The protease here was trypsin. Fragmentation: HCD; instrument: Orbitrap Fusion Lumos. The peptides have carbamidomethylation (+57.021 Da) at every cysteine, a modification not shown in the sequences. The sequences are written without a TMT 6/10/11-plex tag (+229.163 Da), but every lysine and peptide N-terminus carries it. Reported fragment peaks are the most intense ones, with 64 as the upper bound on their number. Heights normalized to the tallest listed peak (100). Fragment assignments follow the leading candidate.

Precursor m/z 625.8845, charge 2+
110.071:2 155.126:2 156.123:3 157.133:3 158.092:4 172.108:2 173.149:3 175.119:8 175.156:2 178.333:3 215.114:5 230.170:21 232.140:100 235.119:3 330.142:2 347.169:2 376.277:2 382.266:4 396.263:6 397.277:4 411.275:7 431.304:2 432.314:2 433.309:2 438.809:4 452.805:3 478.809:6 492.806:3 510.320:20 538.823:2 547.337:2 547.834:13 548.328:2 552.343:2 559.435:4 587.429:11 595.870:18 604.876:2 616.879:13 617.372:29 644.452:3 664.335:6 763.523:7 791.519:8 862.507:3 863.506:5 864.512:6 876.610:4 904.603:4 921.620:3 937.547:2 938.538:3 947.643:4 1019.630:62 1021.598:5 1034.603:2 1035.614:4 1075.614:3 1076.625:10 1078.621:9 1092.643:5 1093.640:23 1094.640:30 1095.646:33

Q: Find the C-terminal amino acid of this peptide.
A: Arginine, R.

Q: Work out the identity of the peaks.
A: 175.119: y1+; 232.140: y2+; 347.169: y3+; 664.335: y6+; 587.429: b1+; 644.452: b2+; 791.519: b3+; 904.603: b4+; 452.805: b4++; 1019.630: b5+; 510.320: b5++; 158.092: y1-NH3+; 215.114: y2-NH3+; 330.142: y3-NH3+; 559.435: a1+; 763.523: a3+; 876.610: a4+; 616.879: precursor-H2O++; 617.372: precursor-NH3++; 230.170: whole tag

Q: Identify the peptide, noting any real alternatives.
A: KGFIDGR 0.99

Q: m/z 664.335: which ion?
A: The signal at m/z 664.335 corresponds to y6+, namely the last 6 residues (GFIDGR), charge 1+.